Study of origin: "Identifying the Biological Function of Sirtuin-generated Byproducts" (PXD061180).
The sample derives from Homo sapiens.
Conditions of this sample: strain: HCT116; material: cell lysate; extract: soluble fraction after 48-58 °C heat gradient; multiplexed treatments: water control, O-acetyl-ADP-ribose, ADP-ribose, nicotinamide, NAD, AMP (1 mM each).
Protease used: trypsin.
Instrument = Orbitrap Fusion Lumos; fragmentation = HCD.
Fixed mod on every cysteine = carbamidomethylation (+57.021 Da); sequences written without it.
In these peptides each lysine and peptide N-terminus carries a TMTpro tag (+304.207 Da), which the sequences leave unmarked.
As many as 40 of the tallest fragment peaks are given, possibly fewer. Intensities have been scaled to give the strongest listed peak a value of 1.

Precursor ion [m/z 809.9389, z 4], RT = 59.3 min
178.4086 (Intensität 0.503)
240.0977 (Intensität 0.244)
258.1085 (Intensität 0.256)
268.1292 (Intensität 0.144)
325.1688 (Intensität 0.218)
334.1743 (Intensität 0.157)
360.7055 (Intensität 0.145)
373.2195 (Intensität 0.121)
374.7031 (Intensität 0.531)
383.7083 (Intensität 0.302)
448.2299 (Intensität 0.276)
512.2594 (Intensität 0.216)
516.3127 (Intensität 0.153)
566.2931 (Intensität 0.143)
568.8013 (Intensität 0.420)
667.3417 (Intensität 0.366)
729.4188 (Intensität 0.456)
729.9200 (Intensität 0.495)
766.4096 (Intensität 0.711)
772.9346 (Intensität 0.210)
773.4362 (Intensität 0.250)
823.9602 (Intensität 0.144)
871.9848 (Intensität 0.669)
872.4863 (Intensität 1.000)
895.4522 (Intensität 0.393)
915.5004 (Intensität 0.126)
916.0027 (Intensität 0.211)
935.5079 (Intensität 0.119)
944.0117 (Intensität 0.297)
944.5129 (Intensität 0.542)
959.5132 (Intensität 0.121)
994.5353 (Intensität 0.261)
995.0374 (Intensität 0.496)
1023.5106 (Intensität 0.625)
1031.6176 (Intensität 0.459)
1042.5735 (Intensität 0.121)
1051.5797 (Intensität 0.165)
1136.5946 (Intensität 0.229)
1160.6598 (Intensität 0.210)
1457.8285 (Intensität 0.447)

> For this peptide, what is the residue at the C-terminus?
The residue is arginine (R).

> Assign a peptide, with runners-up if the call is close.
NM(ox)TVEQLLTGSPTSPTVEPEKPTR (confidence 99%)

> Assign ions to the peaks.
mz,ion
240.0977,internal EQ-H2O
258.1085,internal EQ
373.2195,y3
516.3127,y6^2
566.2931,b2
667.3417,b3
729.4188,y10^2
729.9200,y10^2 13C
766.4096,b4
772.9346,y11^2
773.4362,y11^2 13C
871.9848,y13^2
872.4863,y13^2 13C
895.4522,b5
915.5004,y14^2
916.0027,y14^2 13C
944.0117,y15^2
944.5129,y15^2 13C
959.5132,b6-CH4SO
994.5353,y16^2
995.0374,y16^2 13C
1023.5106,b6
1031.6176,y6
1042.5735,y17-NH3^2
1136.5946,b7
1160.6598,y7
1457.8285,y10

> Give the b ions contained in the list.
b2, b3, b4, b5, b6 and b7.